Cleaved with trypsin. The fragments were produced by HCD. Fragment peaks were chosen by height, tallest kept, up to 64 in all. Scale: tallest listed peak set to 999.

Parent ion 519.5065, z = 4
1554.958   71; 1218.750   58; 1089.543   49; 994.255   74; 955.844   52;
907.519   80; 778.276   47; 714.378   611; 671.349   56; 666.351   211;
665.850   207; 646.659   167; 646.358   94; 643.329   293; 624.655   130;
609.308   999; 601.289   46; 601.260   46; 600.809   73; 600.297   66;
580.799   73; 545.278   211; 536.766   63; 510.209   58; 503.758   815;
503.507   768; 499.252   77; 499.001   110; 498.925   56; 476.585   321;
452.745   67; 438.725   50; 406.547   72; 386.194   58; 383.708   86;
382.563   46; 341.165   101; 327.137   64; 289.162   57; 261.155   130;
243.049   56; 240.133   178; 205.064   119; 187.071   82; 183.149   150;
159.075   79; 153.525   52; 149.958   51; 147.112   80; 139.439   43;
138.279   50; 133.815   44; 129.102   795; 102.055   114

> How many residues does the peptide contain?
Peptide length = 20 residues.

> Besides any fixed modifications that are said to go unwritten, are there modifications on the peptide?
Yes: oxidation on M1.

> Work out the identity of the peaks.
147.11: y1 +K
261.16: y3 +GG
646.36: y6 +QKE
1089.54: y10
545.28: y10++
580.80: y11++ +A
609.31: y12++ +G
406.55: y12+++
665.85: y13++ +I
714.38: y14++ +P
476.59: y14+++
643.33: y19+++
205.06: b2 +M(+15.99)G
129.10: y1-H2O
536.77: y10-NH3++
600.30: y12-H2O++
503.51: precursor-CH4SO++++
102.06: Imm-E
503.76: precursor-CH4SO++++ M+1
666.35: y13++ M+1

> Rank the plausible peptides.
M(+15.99)GGEEKPIGAGEEKQKEGGK
Estimated confidence: near certain

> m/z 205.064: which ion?
m/z 205.064 is labelled b2, which refers to the first 2 residues (MG), charge 1+.

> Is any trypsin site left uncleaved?
The missed-cleavage count is 2, with no cut after K14 and K16.

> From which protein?
Threonine--tRNA ligase 1, cytoplasmic (TARS1, P26639), residues 13 to 32.